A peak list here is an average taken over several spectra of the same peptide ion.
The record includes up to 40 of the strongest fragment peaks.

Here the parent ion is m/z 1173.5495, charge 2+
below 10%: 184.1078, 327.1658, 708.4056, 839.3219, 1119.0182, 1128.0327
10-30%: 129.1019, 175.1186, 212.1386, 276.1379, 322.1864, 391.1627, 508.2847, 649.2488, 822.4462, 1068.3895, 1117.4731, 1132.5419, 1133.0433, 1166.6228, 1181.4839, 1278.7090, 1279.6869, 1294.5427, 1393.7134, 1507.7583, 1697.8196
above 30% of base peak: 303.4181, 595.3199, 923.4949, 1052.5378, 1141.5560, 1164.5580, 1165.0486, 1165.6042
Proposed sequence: M(ox)KDEEW(kyn)NDIIETNLSSVFR
Probability correct: 0.99
Chemical formula: C100H156N26O37S | From protein: 3-oxoacyl-[acyl-carrier-protein] reductase FabG (fabG, P0AEK2) | Residues the ladder does not order: M1-K2, S16-V17
Peak assignments: y(1) at 175.12 | b(2)-CH4SO at 212.14 | b(2) at 276.14 | y(2) at 322.19 | b(3)-CH4SO at 327.17 | b(3) at 391.16 | y(4) at 508.28 | y(5) at 595.32 | b(5) at 649.25 | y(6) at 708.41 | y(7) at 822.45 | b(6) at 839.32 | y(8) at 923.49 | y(9) at 1052.54 | b(8) at 1068.39 | b(9)-CH4SO at 1117.47 | precursor-CH4SO^2+ at 1141.56 | precursor-H2O^2+ at 1164.56 | precursor-NH3^2+ at 1165.05 | y(10) at 1165.60 | y(10) isotope at 1166.62 | b(9) at 1181.48 | y(11) at 1278.71 | b(10) at 1294.54 | y(12) at 1393.71 | y(13) at 1507.76 | y(14) at 1697.82

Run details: Taxon: Escherichia coli. Fragmentation method: HCD.